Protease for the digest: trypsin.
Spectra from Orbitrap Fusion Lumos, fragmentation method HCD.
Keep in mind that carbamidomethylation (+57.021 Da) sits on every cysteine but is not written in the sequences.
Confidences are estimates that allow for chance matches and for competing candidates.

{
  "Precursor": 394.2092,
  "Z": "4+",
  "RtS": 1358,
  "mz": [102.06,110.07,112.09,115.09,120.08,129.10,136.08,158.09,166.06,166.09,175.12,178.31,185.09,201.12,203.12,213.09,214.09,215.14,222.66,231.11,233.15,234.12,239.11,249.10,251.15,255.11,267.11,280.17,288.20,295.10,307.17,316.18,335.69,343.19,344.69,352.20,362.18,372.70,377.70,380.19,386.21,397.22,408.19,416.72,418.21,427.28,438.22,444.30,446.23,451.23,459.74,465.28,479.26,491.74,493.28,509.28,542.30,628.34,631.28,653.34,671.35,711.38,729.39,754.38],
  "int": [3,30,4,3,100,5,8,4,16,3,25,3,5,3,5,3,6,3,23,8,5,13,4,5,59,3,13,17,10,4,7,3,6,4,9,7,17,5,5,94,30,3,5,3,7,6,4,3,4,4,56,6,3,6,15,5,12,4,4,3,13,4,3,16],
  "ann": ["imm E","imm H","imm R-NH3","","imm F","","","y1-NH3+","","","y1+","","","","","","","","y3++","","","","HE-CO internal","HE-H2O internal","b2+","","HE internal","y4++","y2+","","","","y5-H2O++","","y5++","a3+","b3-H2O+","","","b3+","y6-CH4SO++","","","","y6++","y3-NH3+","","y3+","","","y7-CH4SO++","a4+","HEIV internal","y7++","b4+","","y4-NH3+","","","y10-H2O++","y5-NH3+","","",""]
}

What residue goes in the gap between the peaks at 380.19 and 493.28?
The spacing of 113.09 matches leucine or isoleucine (L/I), whose residue mass is 113.08.

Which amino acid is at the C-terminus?
Arginine (R).

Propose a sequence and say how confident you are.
{"IHEIVFM[Oxidation]EDRIR": "high"}

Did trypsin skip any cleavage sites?
Missed after R10; count 1.

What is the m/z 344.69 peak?
The peak at m/z 344.69 is the ion y5++, which here means the last 5 residues (EDRIR), charge 2+.

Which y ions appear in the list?
y1, y2, y3, y4, y5, y6 and y7.